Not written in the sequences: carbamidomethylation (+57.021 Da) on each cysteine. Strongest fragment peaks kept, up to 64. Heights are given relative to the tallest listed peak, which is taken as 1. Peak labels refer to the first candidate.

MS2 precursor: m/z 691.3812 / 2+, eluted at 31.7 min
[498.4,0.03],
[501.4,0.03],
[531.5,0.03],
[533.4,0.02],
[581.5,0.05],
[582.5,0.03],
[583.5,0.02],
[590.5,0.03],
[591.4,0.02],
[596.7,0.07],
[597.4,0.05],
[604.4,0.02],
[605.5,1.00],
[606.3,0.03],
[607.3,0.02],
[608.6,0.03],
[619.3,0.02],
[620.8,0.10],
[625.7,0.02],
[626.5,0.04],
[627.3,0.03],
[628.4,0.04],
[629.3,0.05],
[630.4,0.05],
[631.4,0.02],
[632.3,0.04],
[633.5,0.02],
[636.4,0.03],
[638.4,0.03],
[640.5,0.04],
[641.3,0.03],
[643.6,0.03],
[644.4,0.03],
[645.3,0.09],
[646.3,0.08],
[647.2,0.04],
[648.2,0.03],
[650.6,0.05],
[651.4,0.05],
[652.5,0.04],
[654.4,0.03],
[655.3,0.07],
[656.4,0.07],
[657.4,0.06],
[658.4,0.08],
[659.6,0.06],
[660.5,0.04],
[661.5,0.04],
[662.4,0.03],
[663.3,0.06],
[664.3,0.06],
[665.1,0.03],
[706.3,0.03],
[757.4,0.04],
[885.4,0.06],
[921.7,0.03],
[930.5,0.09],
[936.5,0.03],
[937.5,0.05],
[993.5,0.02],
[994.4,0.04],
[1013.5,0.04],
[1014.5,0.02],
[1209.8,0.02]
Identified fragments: {"y4": 501.4, "y5": 629.3, "y6": 757.4, "y7": 885.4, "y8": 1013.5, "y10": 1209.8, "y10^2": 605.5, "y8 13C": 1014.5}
Ranked matches: {"TAPVQQQQNIVR": "high"}
PTMs: none; Calculated mass: 1380.7474 Da; Share of listed intensity explained: 35%; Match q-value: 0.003; Source protein: SAM domain-containing protein (TCDM_00291, V5C230); Taxon: Trypanosoma cruzi; Neutral mass: 1380.748 Da

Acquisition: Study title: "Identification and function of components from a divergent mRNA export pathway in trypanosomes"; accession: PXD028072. The biological source of the sample is Trypanosoma cruzi Dm28c. Sample conditions: strain: Dm28c; treatment: pull-down bait TcSub2. Digestion of the proteins employed trypsin. Spectrometer: LTQ Orbitrap XL ETD. Fragment tolerance: 0.5 m/z.